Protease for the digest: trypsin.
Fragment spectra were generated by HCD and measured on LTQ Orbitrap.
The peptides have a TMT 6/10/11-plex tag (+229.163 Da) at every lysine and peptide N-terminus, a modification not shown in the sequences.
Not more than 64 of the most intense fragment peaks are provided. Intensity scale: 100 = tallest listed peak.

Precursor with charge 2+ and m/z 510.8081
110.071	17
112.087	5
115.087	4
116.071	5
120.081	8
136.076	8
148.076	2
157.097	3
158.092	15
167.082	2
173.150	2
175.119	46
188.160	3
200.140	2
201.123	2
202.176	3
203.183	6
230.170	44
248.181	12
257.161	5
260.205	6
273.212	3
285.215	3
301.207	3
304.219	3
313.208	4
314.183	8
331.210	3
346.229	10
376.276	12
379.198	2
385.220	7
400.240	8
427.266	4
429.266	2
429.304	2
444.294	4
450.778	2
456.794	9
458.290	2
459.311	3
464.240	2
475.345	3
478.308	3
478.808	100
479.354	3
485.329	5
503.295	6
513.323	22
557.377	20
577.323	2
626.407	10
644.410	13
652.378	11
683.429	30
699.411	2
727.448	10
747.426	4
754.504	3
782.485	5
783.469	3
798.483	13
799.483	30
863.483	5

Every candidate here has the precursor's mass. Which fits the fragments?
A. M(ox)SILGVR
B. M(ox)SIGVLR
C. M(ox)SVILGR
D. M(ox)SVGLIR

A (M(ox)SILGVR). How many b and y ions does each candidate match? 8 for A, 6 for B, 4 for C and 4 for D.

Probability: 0.99
Ion assignments: parent-CH4SO++ (478.808); y1 (175.119); tag ion (230.170); b5-CH4SO (683.429); b3-CH4SO (513.323); y5 (557.377); y1-NH3 (158.092); y6 (644.410); b4-CH4SO (626.407); b2-CH4SO (400.240); y3-NH3 (314.183); y2-NH3 (257.161); imm. R-NH3 (112.087); y4 (444.294); y4-NH3 (427.266); b5 (747.426); y3 (331.210); b2 (464.240); b3 (577.323)